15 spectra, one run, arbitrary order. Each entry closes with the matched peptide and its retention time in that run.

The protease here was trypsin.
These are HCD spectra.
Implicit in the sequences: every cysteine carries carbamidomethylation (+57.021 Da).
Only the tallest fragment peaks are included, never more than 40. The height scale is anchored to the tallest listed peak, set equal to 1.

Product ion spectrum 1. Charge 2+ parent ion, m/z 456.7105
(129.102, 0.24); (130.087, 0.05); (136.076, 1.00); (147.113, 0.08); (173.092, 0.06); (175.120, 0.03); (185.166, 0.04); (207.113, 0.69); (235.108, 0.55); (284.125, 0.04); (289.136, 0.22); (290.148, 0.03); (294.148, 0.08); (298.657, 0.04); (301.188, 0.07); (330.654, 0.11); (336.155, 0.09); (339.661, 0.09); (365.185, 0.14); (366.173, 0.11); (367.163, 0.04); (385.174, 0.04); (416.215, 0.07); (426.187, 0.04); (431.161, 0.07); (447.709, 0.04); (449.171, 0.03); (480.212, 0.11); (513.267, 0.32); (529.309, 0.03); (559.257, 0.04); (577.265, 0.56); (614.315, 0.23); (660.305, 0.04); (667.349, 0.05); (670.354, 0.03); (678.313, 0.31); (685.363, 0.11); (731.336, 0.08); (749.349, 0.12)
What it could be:
* YATPDAM(ox)K (very high, 99%)
Peak identities:
  136.076 Y immonium
  207.113 a2
  577.265 y5
  235.108 b2
  513.267 y5-CH4SO
  678.313 y6
  129.102 y1-H2O
  614.315 y6-CH4SO
  289.136 y5++
  365.185 y3
  749.349 y7
  330.654 y6-H2O++
  480.212 y4
  366.173 y7-H2O++
  339.661 y6++
  336.155 b3
  147.113 y1
  731.336 y7-H2O
  294.148 y2
  301.188 y3-CH4SO
  431.161 internal PDAM(ox)
  416.215 y4-CH4SO
  173.092 internal AT
  130.087 y1-NH3
  385.174 internal ATPD
  559.257 y5-H2O
  284.125 internal PDA
  447.709 prec-H2O++
  660.305 y6-H2O
Retention time: 5.4 min

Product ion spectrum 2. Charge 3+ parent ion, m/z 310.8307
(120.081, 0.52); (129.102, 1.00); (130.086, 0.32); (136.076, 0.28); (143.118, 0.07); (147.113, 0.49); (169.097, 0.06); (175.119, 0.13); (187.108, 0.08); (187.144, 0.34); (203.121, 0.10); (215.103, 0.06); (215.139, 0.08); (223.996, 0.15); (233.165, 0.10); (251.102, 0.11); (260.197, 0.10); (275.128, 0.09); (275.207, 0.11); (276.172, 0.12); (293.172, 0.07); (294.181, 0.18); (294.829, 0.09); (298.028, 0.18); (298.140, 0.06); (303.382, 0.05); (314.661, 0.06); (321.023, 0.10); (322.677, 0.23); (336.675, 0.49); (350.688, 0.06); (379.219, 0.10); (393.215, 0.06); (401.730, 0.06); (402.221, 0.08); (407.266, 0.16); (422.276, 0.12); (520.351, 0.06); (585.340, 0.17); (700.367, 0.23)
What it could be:
* MVDYFKK (very high, 99%)
Peak identities:
  129.102 y1-H2O
  120.081 F immonium
  147.113 y1
  130.086 y1-NH3
  136.076 Y immonium
  700.367 y5
  585.340 y4
  422.276 y3
  275.207 y2
  203.121 a2
  293.172 y4++
  350.688 y5++
Retention time: 60.5 min

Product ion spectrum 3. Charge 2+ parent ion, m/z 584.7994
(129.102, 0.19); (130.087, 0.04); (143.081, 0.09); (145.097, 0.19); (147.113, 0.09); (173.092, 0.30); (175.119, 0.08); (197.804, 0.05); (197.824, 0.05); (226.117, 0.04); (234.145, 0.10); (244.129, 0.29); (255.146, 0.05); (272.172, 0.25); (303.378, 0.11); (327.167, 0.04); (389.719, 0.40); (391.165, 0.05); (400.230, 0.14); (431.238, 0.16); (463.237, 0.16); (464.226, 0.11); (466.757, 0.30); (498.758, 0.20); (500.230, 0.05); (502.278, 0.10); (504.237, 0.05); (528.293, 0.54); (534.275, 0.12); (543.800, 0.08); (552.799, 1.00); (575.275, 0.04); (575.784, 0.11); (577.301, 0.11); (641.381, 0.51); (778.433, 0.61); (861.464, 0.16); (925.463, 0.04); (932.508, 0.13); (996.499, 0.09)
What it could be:
* TAAM(ox)HIQQPR (very high, 99%)
Peak identities:
  552.799 prec-CH4SO++
  778.433 y6
  528.293 y4
  389.719 y6++
  466.757 y8-CH4SO++
  173.092 b2
  244.129 b3
  272.172 y2
  498.758 y8++
  145.097 a2
  431.238 y7-CH4SO++
  463.237 y7++
  861.464 y7-CH4SO
  400.230 y3
  932.508 y8-CH4SO
  534.275 y9++
  464.226 b5-CH4SO
  502.278 y9-CH4SO++
  143.081 internal AA
  996.499 y8
  175.119 y1
  255.146 y2-NH3
  391.165 b4
  925.463 y7
  327.167 b4-CH4SO
  226.117 b3-H2O
Retention time: 3.0 min

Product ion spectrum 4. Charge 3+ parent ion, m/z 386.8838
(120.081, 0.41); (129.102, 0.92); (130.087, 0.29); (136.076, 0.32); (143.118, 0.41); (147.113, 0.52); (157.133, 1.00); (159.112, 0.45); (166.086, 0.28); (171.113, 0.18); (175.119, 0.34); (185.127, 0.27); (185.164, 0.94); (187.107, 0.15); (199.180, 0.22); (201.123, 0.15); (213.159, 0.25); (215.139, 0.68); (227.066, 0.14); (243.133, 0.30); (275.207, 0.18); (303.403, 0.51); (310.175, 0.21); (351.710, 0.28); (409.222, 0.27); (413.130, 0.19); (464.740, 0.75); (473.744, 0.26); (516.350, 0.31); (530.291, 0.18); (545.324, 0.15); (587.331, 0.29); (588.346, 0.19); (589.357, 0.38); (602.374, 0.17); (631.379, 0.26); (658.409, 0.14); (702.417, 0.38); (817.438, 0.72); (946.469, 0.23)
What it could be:
* VLEDADLQKK (very high, 99%)
Peak identities:
  185.164 a2
  129.102 y1-H2O
  464.740 y8-H2O++
  817.438 y7
  215.139 internal LE-CO
  147.113 y1
  702.417 y6
  516.350 y4
  243.133 internal LE
  130.087 y1-NH3
  351.710 y6++
  409.222 y7++
  631.379 y5
  473.744 y8++
  213.159 b2
  275.207 y2
  530.291 y9++
Retention time: 48.7 min

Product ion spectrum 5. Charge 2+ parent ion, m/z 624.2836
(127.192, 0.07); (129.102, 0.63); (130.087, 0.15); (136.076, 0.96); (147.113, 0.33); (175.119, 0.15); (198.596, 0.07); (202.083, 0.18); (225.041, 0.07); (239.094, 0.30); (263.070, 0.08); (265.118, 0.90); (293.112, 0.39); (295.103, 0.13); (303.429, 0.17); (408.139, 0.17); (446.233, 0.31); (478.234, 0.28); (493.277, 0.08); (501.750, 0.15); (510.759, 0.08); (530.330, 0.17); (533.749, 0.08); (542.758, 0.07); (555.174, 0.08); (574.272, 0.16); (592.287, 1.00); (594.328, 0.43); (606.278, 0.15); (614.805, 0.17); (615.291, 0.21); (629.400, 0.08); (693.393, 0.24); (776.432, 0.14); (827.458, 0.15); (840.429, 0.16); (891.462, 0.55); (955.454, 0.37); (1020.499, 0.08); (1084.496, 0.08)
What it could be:
* YEDM(ox)VTAM(ox)KK (very high, 99%)
Peak identities:
  592.287 prec-CH4SO++
  136.076 Y immonium
  265.118 a2
  129.102 y1-H2O
  891.462 y8-CH4SO
  594.328 y5
  293.112 b2
  955.454 y8
  147.113 y1
  446.233 y8-CH4SO++
  478.234 y8++
  693.393 y6
  530.330 y5-CH4SO
  408.139 b3
  840.429 y7
  130.087 y1-NH3
  776.432 y7-CH4SO
  1084.496 y9
  493.277 y4
  1020.499 y9-CH4SO
  629.400 y6-CH4SO
  533.749 y9-H2O++
  263.070 internal DM(ox)
  555.174 b4
  542.758 y9++
Retention time: 3.3 min

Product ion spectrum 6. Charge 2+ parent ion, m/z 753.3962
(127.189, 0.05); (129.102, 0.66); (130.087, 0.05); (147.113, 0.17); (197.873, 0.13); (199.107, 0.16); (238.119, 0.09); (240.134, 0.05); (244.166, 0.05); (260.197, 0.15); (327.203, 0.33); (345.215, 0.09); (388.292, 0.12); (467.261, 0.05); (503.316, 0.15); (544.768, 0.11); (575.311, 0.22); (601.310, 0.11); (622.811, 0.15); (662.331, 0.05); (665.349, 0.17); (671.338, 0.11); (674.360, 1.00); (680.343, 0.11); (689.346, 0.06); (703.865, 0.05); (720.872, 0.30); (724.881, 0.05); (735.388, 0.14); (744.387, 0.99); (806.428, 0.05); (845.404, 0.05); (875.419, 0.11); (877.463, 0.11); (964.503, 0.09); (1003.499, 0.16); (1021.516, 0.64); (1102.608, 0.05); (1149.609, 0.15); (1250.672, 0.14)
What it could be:
* GTPTKGSASTDDKLK (very high, 99%)
Peak identities:
  674.360 y13++
  744.387 prec-H2O++
  129.102 y1-H2O
  1021.516 y10
  327.203 internal PTK
  575.311 y11++
  665.349 y13-H2O++
  147.113 y1
  199.107 internal TP
  1003.499 y10-H2O
  503.316 y4
  260.197 y2
  1149.609 y11
  1250.672 y12
  388.292 y3
  601.310 y5-NH3
  680.343 b14++
  671.338 b14-H2O++
  877.463 y8
  238.119 b3-H2O
  964.503 y9
  724.881 y14++
  130.087 y1-NH3
  806.428 y7
  467.261 b5-H2O
Retention time: 1.0 min

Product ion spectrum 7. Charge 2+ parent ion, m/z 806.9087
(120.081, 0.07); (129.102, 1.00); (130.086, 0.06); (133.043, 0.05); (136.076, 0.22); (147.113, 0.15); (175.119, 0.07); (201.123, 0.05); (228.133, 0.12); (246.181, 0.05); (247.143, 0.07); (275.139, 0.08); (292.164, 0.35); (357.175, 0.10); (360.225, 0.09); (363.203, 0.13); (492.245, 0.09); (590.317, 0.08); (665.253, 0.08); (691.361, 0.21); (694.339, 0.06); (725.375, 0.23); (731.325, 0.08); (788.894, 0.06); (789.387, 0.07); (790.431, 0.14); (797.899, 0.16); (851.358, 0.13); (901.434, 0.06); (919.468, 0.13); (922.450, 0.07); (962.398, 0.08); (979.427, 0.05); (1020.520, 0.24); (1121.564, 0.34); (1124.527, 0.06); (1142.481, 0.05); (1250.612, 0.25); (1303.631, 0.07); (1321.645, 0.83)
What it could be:
* YKAETTEVTTENVK (very high, 99%)
Peak identities:
  129.102 y1-H2O
  1321.645 y12
  292.164 b2
  1121.564 y10
  1250.612 y11
  1020.520 y9
  725.375 y13++
  136.076 Y immonium
  691.361 y6
  797.899 prec-H2O++
  147.113 y1
  790.431 y7
  363.203 b3
  919.468 y8
  492.245 b4
  360.225 y3
  275.139 b2-NH3
  590.317 y5
  1303.631 y12-H2O
  922.450 b8
  130.086 y1-NH3
  694.339 b6
  246.181 y2
  201.123 internal VT
Retention time: 45.9 min

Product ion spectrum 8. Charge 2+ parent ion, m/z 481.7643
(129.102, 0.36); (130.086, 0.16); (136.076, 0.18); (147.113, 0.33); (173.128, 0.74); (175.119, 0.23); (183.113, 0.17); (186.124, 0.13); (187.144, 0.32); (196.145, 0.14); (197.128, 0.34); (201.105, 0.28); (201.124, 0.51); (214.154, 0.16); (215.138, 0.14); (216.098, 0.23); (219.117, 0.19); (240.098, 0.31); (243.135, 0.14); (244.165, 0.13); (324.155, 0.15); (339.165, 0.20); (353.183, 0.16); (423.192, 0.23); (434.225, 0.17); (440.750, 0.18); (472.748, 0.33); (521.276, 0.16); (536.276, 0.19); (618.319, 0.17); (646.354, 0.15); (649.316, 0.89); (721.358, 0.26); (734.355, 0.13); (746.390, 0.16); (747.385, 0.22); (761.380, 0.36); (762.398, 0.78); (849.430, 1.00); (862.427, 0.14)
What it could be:
* ISISQSEAK (very high, 99%)
Peak identities:
  849.430 y8
  649.316 y6
  762.398 y7
  173.128 a2
  201.124 b2
  129.102 y1-H2O
  147.113 y1
  216.098 internal SQ
  434.225 y4
  183.113 b2-H2O
  130.086 y1-NH3
Retention time: 9.9 min

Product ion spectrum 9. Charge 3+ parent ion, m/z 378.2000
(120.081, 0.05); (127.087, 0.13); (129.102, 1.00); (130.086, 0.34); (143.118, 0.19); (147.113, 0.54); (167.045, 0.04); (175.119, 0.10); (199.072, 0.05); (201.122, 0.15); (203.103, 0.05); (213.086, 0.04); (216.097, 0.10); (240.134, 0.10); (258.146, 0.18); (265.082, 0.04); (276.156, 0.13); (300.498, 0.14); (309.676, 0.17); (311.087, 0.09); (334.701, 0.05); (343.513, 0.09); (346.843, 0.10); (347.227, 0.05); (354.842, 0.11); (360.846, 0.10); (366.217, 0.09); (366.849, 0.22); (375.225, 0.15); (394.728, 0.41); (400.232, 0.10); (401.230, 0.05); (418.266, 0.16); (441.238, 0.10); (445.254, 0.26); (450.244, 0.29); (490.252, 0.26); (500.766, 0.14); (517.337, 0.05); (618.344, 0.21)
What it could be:
* NETGIKDVEK (very high, 99%)
Peak identities:
  129.102 y1-H2O
  147.113 y1
  394.728 y7++
  130.086 y1-NH3
  445.254 y8++
  490.252 y4
  618.344 y5
  258.146 y2-H2O
  309.676 y5++
  375.225 y3
  500.766 y9-H2O++
  276.156 y2
  216.097 a2
  366.217 y6++
Retention time: 4.8 min

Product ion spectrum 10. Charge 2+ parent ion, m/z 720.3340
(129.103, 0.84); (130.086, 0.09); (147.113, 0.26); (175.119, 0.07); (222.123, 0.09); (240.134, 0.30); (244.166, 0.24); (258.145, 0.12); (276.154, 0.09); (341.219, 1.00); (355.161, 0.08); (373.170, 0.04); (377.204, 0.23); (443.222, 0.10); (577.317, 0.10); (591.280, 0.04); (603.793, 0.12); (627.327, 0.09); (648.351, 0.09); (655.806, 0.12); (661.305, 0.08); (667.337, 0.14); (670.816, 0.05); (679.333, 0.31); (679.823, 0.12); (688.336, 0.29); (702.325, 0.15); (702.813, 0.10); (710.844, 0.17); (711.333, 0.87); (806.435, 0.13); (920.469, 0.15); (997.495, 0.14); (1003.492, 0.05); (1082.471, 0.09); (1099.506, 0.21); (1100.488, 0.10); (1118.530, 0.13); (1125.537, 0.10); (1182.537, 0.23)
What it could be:
* EKDM(ox)NGTASITEK (high, 90%)
Peak identities:
  711.333 prec-H2O++
  129.103 y1-H2O
  240.134 b2-H2O
  688.336 prec-CH4SO++
  147.113 y1
  1182.537 y11
  377.204 y3
  920.469 y9
  1118.530 y11-CH4SO
  806.435 y8
  258.145 b2
  655.806 y12++
  577.317 y5
  130.086 y1-NH3
  648.351 y6
  276.154 y2
  355.161 b3-H2O
  373.170 b3
Retention time: 3.4 min

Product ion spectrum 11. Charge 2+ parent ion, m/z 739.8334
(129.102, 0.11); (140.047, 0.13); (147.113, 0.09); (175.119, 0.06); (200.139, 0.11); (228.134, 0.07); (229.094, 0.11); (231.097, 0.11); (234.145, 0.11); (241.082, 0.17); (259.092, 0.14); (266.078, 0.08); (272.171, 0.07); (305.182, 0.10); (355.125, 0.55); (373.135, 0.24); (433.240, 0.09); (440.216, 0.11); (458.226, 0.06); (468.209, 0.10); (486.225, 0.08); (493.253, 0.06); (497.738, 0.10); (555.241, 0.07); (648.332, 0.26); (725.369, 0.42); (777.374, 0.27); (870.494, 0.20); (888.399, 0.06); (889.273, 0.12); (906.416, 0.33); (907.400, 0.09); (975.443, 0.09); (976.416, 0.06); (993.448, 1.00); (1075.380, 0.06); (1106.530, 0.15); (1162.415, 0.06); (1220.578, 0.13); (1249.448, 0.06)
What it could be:
* EENLSEESQQASK (very high, 99%)
Peak identities:
  993.448 y9
  355.125 b3-H2O
  906.416 y8
  777.374 y7
  648.332 y6
  373.135 b3
  241.082 b2-H2O
  1106.530 y10
  259.092 b2
  1220.578 y11
  200.139 internal NL-CO
  234.145 y2
  129.102 y1-H2O
  231.097 a2
  305.182 y3
  468.209 b4-H2O
  433.240 y4
  975.443 y9-H2O
  147.113 y1
  486.225 b4
  555.241 b5-H2O
  228.134 internal NL
  458.226 a4
  976.416 y9-NH3
  888.399 y8-H2O
Retention time: 7.2 min

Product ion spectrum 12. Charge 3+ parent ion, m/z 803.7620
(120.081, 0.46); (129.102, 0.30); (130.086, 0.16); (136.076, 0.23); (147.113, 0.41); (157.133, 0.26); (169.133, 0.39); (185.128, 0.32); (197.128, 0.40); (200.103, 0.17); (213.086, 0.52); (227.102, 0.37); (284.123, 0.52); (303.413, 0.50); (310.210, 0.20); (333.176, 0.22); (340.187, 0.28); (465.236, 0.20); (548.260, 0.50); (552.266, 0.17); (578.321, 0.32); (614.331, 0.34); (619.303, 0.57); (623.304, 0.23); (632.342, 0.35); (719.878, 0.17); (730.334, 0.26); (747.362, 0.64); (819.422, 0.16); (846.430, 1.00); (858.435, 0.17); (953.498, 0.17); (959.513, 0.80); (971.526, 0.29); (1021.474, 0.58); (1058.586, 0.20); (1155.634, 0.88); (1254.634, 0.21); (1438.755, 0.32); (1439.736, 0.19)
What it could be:
* AIAQTFPELPDAPVLVQASQGEK (very high, 99%)
Peak identities:
  846.430 y8
  1155.634 y11
  959.513 y9
  747.362 y7
  619.303 y6
  213.086 internal PD
  284.123 internal PDA
  120.081 F immonium
  147.113 y1
  197.128 internal PV
  169.133 internal PV-CO
  227.102 internal PE
  632.342 b6
  614.331 b6-H2O
  578.321 y11++
  185.128 b2
  1438.755 y14
  129.102 y1-H2O
  971.526 b9
  340.187 internal PEL
  730.334 y7-NH3
  157.133 a2
  623.304 internal PELPDA
  333.176 y3
  1254.634 b12
  1058.586 y10
  310.210 internal PVL
  719.878 y14++
  552.266 internal PELPD
  200.103 internal AQ
  858.435 b8
  130.086 y1-NH3
Retention time: 71.0 min

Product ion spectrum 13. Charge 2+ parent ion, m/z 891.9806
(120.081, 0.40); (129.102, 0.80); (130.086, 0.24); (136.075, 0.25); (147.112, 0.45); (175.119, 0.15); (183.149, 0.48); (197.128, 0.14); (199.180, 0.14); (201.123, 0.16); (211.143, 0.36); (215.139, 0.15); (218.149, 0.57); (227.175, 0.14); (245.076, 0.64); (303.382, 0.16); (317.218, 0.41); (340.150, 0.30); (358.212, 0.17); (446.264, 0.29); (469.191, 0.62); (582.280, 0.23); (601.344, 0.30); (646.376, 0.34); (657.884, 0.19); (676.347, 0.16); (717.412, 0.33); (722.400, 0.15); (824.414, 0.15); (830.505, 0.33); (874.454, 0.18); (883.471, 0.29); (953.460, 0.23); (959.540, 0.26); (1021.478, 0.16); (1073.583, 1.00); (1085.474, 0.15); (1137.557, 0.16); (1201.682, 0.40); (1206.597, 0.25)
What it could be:
* (pyro)-QLDELKNELASLEVAK (very high, 99%)
Peak identities:
  1073.583 y10
  129.102 y1-H2O
  245.076 internal DE
  469.191 b4
  218.149 y2
  147.112 y1
  317.218 y3
  1201.682 y11
  646.376 y6
  717.412 y7
  830.505 y8
  601.344 y11++
  340.150 b3
  883.471 prec-NH3++
  446.264 y4
  959.540 y9
  1206.597 b11-H2O
  130.086 y1-NH3
  953.460 b8
  582.280 b5
  657.884 y12++
  201.123 y2-NH3
  722.400 y13++
  824.414 b7
  197.128 a2
Retention time: 73.8 min

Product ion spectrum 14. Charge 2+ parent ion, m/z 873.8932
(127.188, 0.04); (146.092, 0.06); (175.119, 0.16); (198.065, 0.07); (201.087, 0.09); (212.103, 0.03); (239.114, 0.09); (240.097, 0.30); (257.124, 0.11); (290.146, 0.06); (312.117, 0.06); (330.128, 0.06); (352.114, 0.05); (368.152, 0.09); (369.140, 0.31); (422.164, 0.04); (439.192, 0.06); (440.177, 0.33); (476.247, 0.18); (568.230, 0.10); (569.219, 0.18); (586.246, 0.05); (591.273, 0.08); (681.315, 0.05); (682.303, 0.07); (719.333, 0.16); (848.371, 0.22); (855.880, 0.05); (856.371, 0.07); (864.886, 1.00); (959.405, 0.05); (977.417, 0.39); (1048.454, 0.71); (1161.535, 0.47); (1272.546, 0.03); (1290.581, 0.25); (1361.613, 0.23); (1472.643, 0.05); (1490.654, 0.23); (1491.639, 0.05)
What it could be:
* QQEAELAEEQDSVDR (very high, 99%)
Peak identities:
  864.886 prec-H2O++
  1048.454 y9
  1161.535 y10
  977.417 y8
  440.177 b4-NH3
  369.140 b3-NH3
  240.097 b2-NH3
  1290.581 y11
  1361.613 y12
  1490.654 y13
  848.371 y7
  476.247 y4
  569.219 b5-NH3
  175.119 y1
  719.333 y6
  257.124 b2
  568.230 b5-H2O
  239.114 b2-H2O
  201.087 internal EA
  368.152 b3-H2O
  591.273 y5
  682.303 b6-NH3
  330.128 internal EAE
  290.146 y2
  439.192 b4-H2O
  312.117 internal EAE-H2O
  681.315 y12++
  586.246 b5
  1472.643 y13-H2O
  959.405 y8-H2O
Retention time: 26.3 min

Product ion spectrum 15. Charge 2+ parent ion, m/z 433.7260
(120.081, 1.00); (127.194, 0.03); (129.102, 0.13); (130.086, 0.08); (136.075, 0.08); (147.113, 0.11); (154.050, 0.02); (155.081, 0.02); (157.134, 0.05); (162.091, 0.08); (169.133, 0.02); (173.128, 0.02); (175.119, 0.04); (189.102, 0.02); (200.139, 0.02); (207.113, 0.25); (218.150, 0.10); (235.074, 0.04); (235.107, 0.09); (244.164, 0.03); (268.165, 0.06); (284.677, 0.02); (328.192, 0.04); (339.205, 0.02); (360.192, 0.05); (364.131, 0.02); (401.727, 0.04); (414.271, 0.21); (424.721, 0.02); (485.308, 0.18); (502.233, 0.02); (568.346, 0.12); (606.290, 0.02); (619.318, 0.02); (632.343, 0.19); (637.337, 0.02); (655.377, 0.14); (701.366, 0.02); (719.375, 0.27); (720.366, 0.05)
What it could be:
* FSM(ox)APVAK (very high, 99%)
Peak identities:
  120.081 F immonium
  719.375 y7
  207.113 a2
  414.271 y4
  632.343 y6
  485.308 y5
  655.377 y7-CH4SO
  129.102 y1-H2O
  568.346 y6-CH4SO
  147.113 y1
  218.150 y2
  235.107 b2
  130.086 y1-NH3
  268.165 internal APV
  360.192 y7++
  401.727 prec-CH4SO++
  235.074 internal SM(ox)
  328.192 y7-CH4SO++
  339.205 internal APVA
  701.366 y7-H2O
  200.139 y2-H2O
  364.131 b3-H2O
  424.721 prec-H2O++
Retention time: 9.7 min